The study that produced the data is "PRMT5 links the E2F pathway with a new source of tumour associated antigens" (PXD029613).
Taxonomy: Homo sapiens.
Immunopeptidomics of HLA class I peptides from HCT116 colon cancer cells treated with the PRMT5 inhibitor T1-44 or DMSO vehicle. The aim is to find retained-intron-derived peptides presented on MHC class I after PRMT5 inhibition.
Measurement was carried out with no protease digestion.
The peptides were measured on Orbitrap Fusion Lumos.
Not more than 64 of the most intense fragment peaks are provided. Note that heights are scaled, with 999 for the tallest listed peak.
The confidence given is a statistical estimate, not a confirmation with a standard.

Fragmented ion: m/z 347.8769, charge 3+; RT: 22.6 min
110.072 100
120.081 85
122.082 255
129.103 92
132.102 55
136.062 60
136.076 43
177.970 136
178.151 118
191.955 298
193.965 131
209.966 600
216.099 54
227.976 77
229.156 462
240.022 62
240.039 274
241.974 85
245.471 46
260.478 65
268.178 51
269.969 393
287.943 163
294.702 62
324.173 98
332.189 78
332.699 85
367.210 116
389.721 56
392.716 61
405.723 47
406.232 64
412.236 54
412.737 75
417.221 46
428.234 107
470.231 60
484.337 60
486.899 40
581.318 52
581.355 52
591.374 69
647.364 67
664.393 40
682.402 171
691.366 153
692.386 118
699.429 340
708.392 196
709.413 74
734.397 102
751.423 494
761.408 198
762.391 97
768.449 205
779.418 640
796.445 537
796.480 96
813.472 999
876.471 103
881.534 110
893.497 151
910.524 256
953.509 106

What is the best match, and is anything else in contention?
KRAKSQNPL 0.98

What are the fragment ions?
y1 at 132.102, y2 at 229.156, b2-NH3 at 268.178, b4 at 484.337, b6-NH3 at 682.402, b6 at 699.429, b7-NH3 at 796.445, b7 at 813.472, b8-NH3 at 893.497, b8 at 910.524

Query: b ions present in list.
b4, b6, b7 and b8.